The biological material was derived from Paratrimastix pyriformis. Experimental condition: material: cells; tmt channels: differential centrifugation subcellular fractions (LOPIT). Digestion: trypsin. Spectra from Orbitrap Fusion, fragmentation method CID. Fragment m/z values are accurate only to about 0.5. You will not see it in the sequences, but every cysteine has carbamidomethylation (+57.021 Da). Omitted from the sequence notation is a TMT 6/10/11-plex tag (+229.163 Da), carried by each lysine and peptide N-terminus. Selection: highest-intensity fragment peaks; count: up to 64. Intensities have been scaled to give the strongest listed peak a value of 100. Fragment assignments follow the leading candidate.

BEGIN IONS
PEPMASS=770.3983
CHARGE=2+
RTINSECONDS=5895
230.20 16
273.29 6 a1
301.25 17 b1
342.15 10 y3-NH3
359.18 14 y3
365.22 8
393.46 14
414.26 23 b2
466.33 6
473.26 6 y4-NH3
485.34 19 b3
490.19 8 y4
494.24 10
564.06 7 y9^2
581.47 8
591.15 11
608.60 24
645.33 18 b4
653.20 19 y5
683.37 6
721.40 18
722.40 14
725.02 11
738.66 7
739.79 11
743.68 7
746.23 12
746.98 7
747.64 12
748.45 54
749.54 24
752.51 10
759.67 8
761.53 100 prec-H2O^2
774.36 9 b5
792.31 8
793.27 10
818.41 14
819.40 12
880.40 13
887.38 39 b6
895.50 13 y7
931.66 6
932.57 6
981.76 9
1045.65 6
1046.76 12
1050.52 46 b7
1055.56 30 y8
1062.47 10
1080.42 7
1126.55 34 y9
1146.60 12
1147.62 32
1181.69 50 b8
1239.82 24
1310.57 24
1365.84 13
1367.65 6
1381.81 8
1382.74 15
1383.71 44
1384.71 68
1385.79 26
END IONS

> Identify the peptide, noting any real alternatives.
ALACEIYMPSR
Certainty: 0.99

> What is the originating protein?
Uncharacterized protein (PAPYR_3305, A0ABQ8UM96), residues 406 to 416.

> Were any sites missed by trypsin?
There are none.

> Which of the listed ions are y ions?
y3, y4, y5, y7, y8 and y9.

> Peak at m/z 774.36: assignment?
m/z 774.36 is identified as b5, representing the first 5 residues (ALACE), charge 1+.